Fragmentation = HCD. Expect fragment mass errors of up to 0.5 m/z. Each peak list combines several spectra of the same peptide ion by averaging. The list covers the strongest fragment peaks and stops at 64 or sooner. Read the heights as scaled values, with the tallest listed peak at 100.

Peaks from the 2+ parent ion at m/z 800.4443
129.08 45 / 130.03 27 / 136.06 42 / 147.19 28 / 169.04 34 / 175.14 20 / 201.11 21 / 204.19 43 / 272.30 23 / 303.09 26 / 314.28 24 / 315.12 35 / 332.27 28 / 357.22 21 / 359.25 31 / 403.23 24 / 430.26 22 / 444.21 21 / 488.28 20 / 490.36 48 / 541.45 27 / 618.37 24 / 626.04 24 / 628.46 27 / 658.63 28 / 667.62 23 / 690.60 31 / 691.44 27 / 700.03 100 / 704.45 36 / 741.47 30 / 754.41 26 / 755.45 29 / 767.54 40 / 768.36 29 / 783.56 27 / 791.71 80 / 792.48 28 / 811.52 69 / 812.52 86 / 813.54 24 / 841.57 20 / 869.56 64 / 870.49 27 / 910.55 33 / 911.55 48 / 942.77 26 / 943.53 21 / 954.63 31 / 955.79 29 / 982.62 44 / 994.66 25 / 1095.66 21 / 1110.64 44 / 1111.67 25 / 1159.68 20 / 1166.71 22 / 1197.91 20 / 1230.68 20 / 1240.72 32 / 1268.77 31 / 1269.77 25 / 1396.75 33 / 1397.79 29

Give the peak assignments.
precursor-H2O(2+) = 791.71, b8 = 869.56, y5 = 490.36, a1 or y1-H2O = 129.08, b9 = 982.62, b10 = 1110.64, y2 = 204.19, b13 = 1396.75, b12 = 1268.77, b7 = 741.47, b13 13C = 1397.79, y1 = 147.19, y3 = 332.27, b5 = 541.45, b6 = 628.46, b8 13C = 870.49, b10 13C = 1111.67, b12 13C = 1269.77, y3-H2O = 314.28, y6 = 618.37, y4 = 403.23, y8(2+) = 430.26, b3 = 357.22, a8 or y8-H2O = 841.57

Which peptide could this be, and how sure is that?
RAEALSLQLQSAQGK
Estimated confidence: 99%